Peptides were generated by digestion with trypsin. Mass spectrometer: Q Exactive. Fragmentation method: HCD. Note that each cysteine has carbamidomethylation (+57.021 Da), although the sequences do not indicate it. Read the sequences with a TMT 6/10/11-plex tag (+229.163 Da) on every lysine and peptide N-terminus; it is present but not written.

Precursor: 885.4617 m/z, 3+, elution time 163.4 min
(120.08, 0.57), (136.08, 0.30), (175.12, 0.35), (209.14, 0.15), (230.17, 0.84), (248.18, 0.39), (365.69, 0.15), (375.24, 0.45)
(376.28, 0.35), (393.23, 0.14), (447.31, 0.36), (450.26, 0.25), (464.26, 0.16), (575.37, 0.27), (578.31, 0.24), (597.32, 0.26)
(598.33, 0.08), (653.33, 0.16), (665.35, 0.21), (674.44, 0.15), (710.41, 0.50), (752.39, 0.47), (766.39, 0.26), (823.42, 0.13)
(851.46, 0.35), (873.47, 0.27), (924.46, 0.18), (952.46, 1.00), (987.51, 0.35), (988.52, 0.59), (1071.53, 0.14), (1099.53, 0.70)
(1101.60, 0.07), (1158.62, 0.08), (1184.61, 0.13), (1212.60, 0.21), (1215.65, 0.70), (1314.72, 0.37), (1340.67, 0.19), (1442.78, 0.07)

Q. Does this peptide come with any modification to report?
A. No modification to report.

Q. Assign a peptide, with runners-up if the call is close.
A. YGQSTGEFLQVGGIHVVYDLSR
Certainty: 99%

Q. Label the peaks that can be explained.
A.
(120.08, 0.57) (imm F), (136.08, 0.30) (imm Y), (175.12, 0.35) (y1), (209.14, 0.15) (?), (230.17, 0.84) (cleaved tag), (248.18, 0.39) (?), (365.69, 0.15) (?), (375.24, 0.45) (y3)
(376.28, 0.35) (?), (393.23, 0.14) (b1), (447.31, 0.36) (?), (450.26, 0.25) (b2), (464.26, 0.16) (?), (575.37, 0.27) (?), (578.31, 0.24) (b3), (597.32, 0.26) (?)
(598.33, 0.08) (?), (653.33, 0.16) (y5), (665.35, 0.21) (b4), (674.44, 0.15) (?), (710.41, 0.50) (?), (752.39, 0.47) (y6), (766.39, 0.26) (b5), (823.42, 0.13) (b6)
(851.46, 0.35) (y7), (873.47, 0.27) (?), (924.46, 0.18) (a7), (952.46, 1.00) (b7), (987.51, 0.35) (?), (988.52, 0.59) (y8), (1071.53, 0.14) (a8), (1099.53, 0.70) (b8)
(1101.60, 0.07) (y9), (1158.62, 0.08) (y10), (1184.61, 0.13) (a9), (1212.60, 0.21) (b9), (1215.65, 0.70) (y11), (1314.72, 0.37) (y12), (1340.67, 0.19) (b10), (1442.78, 0.07) (y13)

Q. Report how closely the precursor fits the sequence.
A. Calculation gives m/z 885.4640, hence an error of -2.6 ppm.

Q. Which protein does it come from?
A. 5'-nucleotidase (NT5E, P21589), residues 442 to 463.

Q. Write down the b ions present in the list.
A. b1, b2, b3, b4, b5, b6, b7, b8, b9 and b10.

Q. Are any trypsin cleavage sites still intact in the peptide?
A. It has none.